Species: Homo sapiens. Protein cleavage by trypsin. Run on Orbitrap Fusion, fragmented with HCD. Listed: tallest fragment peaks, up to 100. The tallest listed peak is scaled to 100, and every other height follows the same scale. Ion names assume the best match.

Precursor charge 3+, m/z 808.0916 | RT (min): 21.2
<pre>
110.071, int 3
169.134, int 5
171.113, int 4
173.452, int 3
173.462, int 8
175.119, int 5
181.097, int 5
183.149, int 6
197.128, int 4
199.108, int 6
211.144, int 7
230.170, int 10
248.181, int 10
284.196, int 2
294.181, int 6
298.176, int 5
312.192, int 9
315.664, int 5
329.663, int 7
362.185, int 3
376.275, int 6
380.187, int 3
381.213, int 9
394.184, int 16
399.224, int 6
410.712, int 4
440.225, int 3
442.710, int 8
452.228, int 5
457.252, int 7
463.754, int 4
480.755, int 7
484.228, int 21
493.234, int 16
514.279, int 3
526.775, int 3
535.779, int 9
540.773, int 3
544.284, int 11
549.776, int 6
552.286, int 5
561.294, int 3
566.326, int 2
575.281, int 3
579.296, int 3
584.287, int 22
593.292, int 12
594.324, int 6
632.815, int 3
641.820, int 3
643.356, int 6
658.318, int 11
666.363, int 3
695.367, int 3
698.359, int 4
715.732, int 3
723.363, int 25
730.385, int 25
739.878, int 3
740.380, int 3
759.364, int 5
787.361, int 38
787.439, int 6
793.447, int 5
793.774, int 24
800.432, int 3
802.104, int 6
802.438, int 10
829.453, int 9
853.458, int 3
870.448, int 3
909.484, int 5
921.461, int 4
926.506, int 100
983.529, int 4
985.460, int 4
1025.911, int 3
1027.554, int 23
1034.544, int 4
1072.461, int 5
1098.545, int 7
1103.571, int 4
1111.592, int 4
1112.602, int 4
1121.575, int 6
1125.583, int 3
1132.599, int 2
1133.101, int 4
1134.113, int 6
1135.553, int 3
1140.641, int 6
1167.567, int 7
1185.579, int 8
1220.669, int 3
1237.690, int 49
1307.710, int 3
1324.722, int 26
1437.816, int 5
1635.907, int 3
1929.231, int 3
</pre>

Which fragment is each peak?
mz,ion
175.119,y1 +R
457.252,y4 +PAN
544.284,y5 +S
643.356,y6 +V
730.385,y7 +S
829.453,y8 +V
926.506,y9 +P
463.754,y9++
1027.554,y10 +T
514.279,y10++
1140.641,y11 +L
1237.690,y12 +P
1324.722,y13 +S
1437.816,y14 +I
1635.907,y16 +PT
658.318,b4
329.663,b4++
787.361,b5 +E
394.184,b5++
442.710,b6++ +P
985.460,b7 +T
493.234,b7++
1098.545,b8 +I
549.776,b8++
1185.579,b9 +S
593.292,b9++
641.820,b10++ +P
698.359,b11++ +L
440.225,y4-NH3
909.484,y9-NH3
1220.669,y12-NH3
723.363,b5-CH4SO
921.461,b7-CH4SO
484.228,b7-H2O++
1034.544,b8-CH4SO
540.773,b8-H2O++
1121.575,b9-CH4SO
1167.567,b9-H2O
584.287,b9-H2O++
632.815,b10-H2O++
739.878,b12-H2O++
759.364,a5
169.134,int. PV-CO
171.113,int. PT-CO
181.097,int. PT-H2O
183.149,int. PL-CO
197.128,int. PV
199.108,int. PT
211.144,int. PL
294.181,int. PTI-H2O
298.176,int. ISP
312.192,int. PTI
399.224,int. PTIS
110.071,imm H
230.170,cleaved tag
740.380,b12-H2O++ iso1

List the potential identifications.
* (tmt)-M(ox)GSHEPTISPLTPVSVSPANR | secure

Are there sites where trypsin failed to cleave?
No, none.

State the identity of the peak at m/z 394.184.
It is b5++ at m/z 394.184: the first 5 residues (MGSHE), charge 2+.